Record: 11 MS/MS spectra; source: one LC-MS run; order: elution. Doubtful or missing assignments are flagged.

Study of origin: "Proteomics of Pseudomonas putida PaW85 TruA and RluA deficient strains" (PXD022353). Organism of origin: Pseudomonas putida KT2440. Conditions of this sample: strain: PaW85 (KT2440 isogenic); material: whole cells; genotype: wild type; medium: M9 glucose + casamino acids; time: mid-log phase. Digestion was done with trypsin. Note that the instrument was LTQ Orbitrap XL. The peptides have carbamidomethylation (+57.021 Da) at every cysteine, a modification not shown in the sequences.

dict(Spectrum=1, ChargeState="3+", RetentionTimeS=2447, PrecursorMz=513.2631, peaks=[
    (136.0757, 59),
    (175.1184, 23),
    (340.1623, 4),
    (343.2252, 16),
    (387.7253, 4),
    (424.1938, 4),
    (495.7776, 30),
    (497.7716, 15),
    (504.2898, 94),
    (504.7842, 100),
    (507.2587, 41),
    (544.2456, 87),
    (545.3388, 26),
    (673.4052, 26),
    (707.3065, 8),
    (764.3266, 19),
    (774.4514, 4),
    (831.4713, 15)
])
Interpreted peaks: 136.0757 -> immonium Y; 387.7253 -> y6++; 424.1938 -> b8-H2O++; 497.7716 -> y8++; 507.2587 -> parent-H2O+++; 544.2456 -> b5+; 545.3388 -> y4+; 673.4052 -> y5+; 707.3065 -> b6+; 764.3266 -> b7+; 774.4514 -> y6+; 831.4713 -> y7+
Candidate: GRQSDYGTQLREK (90%)
Calculated mass: 1536.7645 Da | Precursor error: +2.0 ppm

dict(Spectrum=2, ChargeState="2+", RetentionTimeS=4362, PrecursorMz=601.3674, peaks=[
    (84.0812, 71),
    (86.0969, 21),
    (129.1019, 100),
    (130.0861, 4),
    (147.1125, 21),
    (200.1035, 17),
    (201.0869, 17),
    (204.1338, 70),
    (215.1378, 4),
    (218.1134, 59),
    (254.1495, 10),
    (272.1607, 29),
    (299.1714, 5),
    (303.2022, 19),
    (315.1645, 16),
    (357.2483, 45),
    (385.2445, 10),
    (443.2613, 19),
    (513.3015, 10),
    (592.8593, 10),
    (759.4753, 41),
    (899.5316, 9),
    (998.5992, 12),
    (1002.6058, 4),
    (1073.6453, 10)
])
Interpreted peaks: 84.0812 -> immonium K-NH3; 86.0969 -> immonium L/I; 129.1019 -> y1-H2O+; 130.0861 -> y1-NH3+; 147.1125 -> y1+; 204.1338 -> y2+; 303.2022 -> y3+; 315.1645 -> b3+; 443.2613 -> b4+; 592.8593 -> parent-NH3++; 759.4753 -> y7+; 899.5316 -> b8+; 998.5992 -> b9+; 1002.6058 -> y9+; 1073.6453 -> y10+
Candidate: KADKPFVLVGK (99%)
Calculated mass: 1200.7230 Da | Precursor error: -2.3 ppm

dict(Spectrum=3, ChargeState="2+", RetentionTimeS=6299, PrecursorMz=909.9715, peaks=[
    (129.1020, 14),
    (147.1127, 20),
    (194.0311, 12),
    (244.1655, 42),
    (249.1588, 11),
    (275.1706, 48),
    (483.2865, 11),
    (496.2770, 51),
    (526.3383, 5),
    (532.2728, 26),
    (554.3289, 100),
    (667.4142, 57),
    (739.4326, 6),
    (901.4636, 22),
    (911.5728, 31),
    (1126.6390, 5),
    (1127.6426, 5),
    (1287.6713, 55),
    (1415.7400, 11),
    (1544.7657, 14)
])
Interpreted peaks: 129.1020 -> y1-H2O+; 147.1127 -> y1+; 249.1588 -> a2+; 275.1706 -> y3+; 532.2728 -> y5+; 901.4636 -> parent-NH3++; 1287.6713 -> b11+; 1415.7400 -> b12+; 1544.7657 -> b13+
Candidate: LYQGILNRDVDQEGAK (90%)
Calculated mass: 1817.9272 Da | Precursor error: +0.7 ppm

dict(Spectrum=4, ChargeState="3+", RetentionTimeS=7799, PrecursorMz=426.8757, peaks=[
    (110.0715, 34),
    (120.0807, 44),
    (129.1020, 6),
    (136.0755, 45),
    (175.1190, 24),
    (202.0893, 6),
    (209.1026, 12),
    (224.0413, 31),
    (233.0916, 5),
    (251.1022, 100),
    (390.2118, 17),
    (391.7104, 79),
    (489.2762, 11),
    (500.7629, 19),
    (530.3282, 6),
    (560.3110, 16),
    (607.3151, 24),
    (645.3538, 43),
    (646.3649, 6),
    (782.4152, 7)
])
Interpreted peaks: 110.0715 -> immonium H; 120.0807 -> immonium F; 136.0755 -> immonium Y; 175.1190 -> y1+; 209.1026 -> internal AH; 251.1022 -> a2+; 391.7104 -> y6++; 500.7629 -> y8++; 530.3282 -> y4+; 645.3538 -> y5+; 782.4152 -> y6+
Candidate: DYFAHDELLR (99%)
Calculated mass: 1277.6041 Da | Precursor error: +1.0 ppm

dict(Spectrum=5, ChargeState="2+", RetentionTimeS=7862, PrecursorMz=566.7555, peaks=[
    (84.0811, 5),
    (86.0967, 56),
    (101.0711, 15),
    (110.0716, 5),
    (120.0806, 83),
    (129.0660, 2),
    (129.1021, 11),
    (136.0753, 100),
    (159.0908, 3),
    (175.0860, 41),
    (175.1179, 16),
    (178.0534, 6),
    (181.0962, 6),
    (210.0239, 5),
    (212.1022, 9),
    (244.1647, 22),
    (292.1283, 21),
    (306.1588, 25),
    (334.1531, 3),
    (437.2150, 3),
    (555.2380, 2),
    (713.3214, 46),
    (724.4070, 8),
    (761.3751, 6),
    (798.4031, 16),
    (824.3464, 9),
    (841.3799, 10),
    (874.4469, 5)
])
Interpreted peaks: 101.0711 -> a2+; 120.0806 -> immonium F; 129.0660 -> b2+; 136.0753 -> immonium Y; 175.1179 -> y1+; 292.1283 -> b3+; 437.2150 -> y3+; 713.3214 -> y5+; 824.3464 -> y6-NH3+; 841.3799 -> y6+
Candidate: GAYQFEFDR (99%)
Calculated mass: 1131.4985 Da | Precursor error: -1.8 ppm

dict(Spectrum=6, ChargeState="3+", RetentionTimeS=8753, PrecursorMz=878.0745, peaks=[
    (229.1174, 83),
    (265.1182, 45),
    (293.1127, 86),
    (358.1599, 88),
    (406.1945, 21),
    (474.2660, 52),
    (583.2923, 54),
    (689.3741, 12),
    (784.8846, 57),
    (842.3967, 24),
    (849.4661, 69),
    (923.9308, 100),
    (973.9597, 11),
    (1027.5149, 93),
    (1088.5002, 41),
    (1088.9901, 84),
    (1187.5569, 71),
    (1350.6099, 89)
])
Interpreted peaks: 229.1174 -> b2+; 358.1599 -> b3+; 689.3741 -> y5+; 784.8846 -> y13++; 842.3967 -> y14++; 923.9308 -> y15++; 1088.5002 -> y18++
Candidate: IDEVDDVYDGCANINHIYTIHR (90%)
Calculated mass: 2631.2024 Da | Precursor error: -0.3 ppm

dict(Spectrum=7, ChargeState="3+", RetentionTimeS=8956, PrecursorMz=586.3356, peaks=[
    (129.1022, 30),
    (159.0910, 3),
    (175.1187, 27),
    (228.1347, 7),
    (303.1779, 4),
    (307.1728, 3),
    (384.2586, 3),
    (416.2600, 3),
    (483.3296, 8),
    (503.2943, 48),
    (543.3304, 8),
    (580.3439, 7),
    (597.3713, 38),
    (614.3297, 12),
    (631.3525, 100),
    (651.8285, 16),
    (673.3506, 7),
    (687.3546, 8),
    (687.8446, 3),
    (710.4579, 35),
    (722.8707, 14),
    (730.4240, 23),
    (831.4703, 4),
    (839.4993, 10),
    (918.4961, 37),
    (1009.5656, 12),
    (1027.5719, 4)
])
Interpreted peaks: 175.1187 -> y1+; 228.1347 -> internal NI; 303.1779 -> y2+; 307.1728 -> y5-H2O++; 384.2586 -> b4+; 416.2600 -> y3+; 483.3296 -> b5+; 503.2943 -> y4+; 580.3439 -> b6-NH3+; 597.3713 -> b6+; 614.3297 -> y5-NH3+; 631.3525 -> y5+; 710.4579 -> b7+; 730.4240 -> y6+; 831.4703 -> y7+; 839.4993 -> b8+; 918.4961 -> y8+; 1009.5656 -> b10-H2O+; 1027.5719 -> b10+
Candidate: KGVVVNIESTVQSIQR (99%)
Calculated mass: 1755.9843 Da | Precursor error: +0.4 ppm

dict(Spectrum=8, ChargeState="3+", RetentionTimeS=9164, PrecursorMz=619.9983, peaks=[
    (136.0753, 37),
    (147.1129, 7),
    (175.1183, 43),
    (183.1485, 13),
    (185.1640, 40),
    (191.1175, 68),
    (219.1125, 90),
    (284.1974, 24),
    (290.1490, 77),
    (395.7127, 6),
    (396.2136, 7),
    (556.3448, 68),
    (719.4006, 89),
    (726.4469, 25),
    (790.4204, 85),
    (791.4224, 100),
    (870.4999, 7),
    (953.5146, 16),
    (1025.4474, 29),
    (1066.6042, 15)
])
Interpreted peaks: 147.1129 -> y1+; 191.1175 -> a2+; 219.1125 -> b2+; 290.1490 -> b3+; 556.3448 -> y5+; 719.4006 -> y13++; 870.4999 -> y8+
Candidate: FAAMPIEEVAKDPQALK (75%); else FAAMPLEEVAKDPQALK (10%)
The I/L forms fit the peaks equally well.

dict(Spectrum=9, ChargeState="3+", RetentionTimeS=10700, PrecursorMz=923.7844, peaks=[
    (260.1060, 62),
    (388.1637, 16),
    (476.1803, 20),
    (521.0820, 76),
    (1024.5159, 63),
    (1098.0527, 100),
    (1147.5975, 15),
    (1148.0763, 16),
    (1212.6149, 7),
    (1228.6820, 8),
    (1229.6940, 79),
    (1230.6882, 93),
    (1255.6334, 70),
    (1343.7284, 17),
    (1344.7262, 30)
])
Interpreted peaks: 260.1060 -> b2+; 476.1803 -> b4+; 1024.5159 -> y19++; 1098.0527 -> y20++; 1255.6334 -> y23++
Candidate: VCSEVFGSAVVEFDKIDSAPEEKAR (60%)

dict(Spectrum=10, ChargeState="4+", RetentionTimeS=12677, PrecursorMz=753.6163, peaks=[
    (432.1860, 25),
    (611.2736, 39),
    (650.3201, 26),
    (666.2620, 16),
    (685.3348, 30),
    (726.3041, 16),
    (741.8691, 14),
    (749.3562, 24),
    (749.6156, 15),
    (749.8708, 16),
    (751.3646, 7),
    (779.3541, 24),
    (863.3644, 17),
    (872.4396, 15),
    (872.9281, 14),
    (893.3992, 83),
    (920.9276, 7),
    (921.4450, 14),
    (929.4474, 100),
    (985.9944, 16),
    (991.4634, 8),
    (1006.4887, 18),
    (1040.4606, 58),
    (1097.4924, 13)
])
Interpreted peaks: 432.1860 -> y7++; 611.2736 -> y5+; 666.2620 -> b6+; 685.3348 -> y11++; 726.3041 -> y6+; 741.8691 -> y12++; 751.3646 -> a7+; 779.3541 -> b7+; 863.3644 -> y7+; 872.4396 -> y14++; 893.3992 -> b8+; 920.9276 -> y15-NH3++; 929.4474 -> y15++; 985.9944 -> y16++; 991.4634 -> y8+; 1040.4606 -> b9+
Candidate: KGDYDSINFINNFLHQIKHDGTYDR selected as M+1 (90%)
Calculated mass: 3009.4369 Da

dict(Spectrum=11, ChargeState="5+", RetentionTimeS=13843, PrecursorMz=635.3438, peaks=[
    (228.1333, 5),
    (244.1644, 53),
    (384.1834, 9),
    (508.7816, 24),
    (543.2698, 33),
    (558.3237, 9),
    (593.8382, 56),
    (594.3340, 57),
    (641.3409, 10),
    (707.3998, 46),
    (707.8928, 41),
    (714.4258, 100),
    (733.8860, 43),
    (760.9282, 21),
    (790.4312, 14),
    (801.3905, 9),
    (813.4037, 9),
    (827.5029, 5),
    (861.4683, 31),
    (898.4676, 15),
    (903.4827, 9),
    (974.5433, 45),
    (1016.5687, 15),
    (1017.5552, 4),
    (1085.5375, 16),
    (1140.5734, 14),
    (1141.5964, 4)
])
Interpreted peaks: 228.1333 -> internal GGI; 244.1644 -> y2+; 384.1834 -> b4-H2O+; 508.7816 -> y9++; 558.3237 -> y10++; 593.8382 -> y11++; 707.3998 -> y14++; 903.4827 -> y8+; 1016.5687 -> y9+
Candidate: NSTVIDVEGRELIDFAGGIAVLNTGHLHPK (60%)